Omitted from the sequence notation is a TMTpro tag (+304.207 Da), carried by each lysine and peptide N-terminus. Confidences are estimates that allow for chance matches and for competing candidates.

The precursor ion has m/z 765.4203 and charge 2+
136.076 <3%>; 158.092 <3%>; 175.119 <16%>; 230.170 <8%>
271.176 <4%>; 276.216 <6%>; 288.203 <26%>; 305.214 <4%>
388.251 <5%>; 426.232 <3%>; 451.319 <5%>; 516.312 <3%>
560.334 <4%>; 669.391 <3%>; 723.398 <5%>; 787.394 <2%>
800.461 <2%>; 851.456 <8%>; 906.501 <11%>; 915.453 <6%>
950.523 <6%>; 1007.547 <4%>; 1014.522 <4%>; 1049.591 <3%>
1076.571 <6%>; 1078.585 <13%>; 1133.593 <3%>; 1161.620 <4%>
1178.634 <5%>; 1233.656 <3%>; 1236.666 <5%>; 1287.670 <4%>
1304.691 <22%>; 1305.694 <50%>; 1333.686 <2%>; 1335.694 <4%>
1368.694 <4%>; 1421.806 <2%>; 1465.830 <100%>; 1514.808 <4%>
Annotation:
* 175.119 = y_1+
* 288.203 = y_2+
* 516.312 = y_4+
* 906.501 = y_7+
* 1007.547 = y_8+
* 1078.585 = y_9+
* 787.394 = b_4+
* 915.453 = b_5+
* 1014.522 = b_6+
* 158.092 = y_1-NH3+
* 271.176 = y_2-NH3+
* 560.334 = b_3-CH4SO+
* 723.398 = b_4-CH4SO+
* 851.456 = b_5-CH4SO+
* 950.523 = b_6-CH4SO+
* 1049.591 = b_7-CH4SO+
* 1178.634 = b_8-CH4SO+
* 136.076 = imm(Y)
* 305.214 = intact tag
Top hit: M(ox)ATYQVVELR
Probability correct: 0.99
PTMs: oxidation on M1
Chemical formula: C61[13C]7H113N15[15N]2O20S
Intensity explained: 35%
Cleavages seen: 8 of 9

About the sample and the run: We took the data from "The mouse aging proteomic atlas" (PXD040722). Sample source (organism): Mus musculus. Proteins were proteolysed with trypsin. Spectra were acquired on Orbitrap Fusion Lumos.